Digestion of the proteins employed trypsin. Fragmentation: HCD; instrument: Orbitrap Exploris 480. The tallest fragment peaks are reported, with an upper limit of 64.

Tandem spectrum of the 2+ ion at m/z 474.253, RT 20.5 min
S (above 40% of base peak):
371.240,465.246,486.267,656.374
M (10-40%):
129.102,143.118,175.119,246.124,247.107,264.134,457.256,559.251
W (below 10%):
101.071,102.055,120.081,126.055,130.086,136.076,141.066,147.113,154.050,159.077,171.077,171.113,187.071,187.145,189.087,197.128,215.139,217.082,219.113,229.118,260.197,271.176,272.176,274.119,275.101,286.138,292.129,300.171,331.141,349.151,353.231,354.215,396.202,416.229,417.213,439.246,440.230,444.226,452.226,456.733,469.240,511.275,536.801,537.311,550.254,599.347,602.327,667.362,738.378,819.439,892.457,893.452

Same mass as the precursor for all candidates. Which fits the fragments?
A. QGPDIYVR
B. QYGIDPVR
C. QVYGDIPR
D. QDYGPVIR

Option B.

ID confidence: 99%
Peak identities:
* 175.119 = y(1)
* 371.240 = y(3)
* 486.267 = y(4)
* 599.347 = y(5)
* 656.374 = y(6)
* 819.439 = y(7)
* 292.129 = b(2)
* 349.151 = b(3)
* 353.231 = y(3)-H2O
* 354.215 = y(3)-NH3
* 469.240 = y(4)-NH3
* 274.119 = b(2)-H2O
* 275.101 = b(2)-NH3
* 331.141 = b(3)-H2O
* 444.226 = b(4)-H2O
* 559.251 = b(5)-H2O
* 101.071 = a(1)
* 264.134 = a(2)
* 465.246 = precursor-H2O++
* 143.118 = GI-CO internal
* 171.113 = GI internal
* 197.128 = PV internal
* 229.118 = ID internal
* 286.138 = GID internal
* 136.076 = imm Y